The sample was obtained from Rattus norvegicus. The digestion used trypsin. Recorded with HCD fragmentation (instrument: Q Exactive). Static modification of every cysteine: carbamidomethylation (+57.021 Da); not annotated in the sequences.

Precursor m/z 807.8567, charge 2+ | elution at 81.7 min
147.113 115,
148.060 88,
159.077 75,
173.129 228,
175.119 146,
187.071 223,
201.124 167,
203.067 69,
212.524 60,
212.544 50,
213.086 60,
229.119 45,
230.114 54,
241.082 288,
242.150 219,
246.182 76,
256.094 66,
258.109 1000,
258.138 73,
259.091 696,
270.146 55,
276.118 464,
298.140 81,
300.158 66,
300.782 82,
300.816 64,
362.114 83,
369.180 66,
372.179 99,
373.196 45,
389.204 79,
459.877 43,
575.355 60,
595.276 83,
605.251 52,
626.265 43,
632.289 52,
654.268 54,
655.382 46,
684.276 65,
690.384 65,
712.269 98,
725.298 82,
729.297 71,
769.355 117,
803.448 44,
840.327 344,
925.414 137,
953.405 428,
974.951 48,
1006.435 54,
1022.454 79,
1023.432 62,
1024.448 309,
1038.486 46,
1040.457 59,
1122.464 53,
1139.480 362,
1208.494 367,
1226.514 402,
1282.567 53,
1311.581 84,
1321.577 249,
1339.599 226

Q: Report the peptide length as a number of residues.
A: Its length is 14 residues.

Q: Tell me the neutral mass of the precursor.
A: Mass (neutral) 1613.699 Da, computed as (m/z − 1.00728) × 2.

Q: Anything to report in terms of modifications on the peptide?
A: The answer is no.

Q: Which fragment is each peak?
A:
148.060 y1
276.118 y2
389.204 y3
187.071 b2
300.158 b3
712.269 b6
840.327 b7
953.405 b8
1024.448 b9
1139.480 b10
1226.514 b11
1339.599 b12
258.109 y2-H2O
259.091 y2-NH3
372.179 y3-NH3
1006.435 b9-H2O
1122.464 b10-NH3
1208.494 b11-H2O
605.251 b11-NH3++
1321.577 b12-H2O
159.077 a2
684.276 a6
925.414 a8
173.129 int(SL-CO)
201.124 int(SL)
203.067 int(DS)
229.119 int(LD)
242.150 int(QL)

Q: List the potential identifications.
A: GELDCHQLADSLQE (prob. 99%)

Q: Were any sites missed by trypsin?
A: No missed cleavages.